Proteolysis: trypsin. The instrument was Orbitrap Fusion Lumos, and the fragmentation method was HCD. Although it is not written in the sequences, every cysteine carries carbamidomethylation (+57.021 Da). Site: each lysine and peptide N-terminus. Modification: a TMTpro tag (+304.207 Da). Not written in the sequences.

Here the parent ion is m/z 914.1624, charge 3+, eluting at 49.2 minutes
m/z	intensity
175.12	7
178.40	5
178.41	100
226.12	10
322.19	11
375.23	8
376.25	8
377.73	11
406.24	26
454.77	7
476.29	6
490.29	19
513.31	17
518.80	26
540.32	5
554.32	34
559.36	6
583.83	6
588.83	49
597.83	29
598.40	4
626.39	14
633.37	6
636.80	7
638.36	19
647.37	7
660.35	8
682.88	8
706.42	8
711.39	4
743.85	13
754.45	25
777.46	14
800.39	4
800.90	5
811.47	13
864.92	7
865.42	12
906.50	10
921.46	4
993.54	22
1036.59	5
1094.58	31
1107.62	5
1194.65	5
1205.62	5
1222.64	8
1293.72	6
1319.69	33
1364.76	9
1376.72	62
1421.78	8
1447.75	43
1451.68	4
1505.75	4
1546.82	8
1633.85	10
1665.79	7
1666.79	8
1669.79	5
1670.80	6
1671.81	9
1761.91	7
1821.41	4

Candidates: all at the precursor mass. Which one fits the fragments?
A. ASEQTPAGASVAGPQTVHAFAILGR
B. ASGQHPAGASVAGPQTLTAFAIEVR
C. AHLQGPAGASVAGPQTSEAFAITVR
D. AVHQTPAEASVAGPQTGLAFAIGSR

Best fit: C
Ion matches (b and y): 2 for A, 3 for B, 37 for C and 2 for D.

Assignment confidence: secure
Annotated peaks: 1376.72 -> y13, 588.83 -> b10-18^2, 1447.75 -> y14, 554.32 -> b9^2, 1319.69 -> y12, 1094.58 -> y10, 597.83 -> b10^2, 518.80 -> b8^2, 406.24 -> b5^2, 754.45 -> b4, 993.54 -> y9, 638.36 -> b11-18^2, 490.29 -> b7^2, 513.31 -> b2, 626.39 -> b3, 777.46 -> y7, 811.47 -> b5, 377.73 -> b4^2, 906.50 -> y8, 1633.85 -> y16, 226.12 -> internal PQ, 1364.76 -> b12, 1546.82 -> y15, 682.88 -> b12^2, 375.23 -> y3, 376.25 -> b1, 660.35 -> y12^2, 706.42 -> y6, 1421.78 -> b13, 1222.64 -> y11, 647.37 -> b11^2, 454.77 -> b6^2, 175.12 -> y1, 1761.91 -> y18, 1293.72 -> b11, 559.36 -> y5, 1107.62 -> b9, 1036.59 -> b8, 1194.65 -> b10, 1205.62 -> y11-17, 711.39 -> b13^2, 598.40 -> a3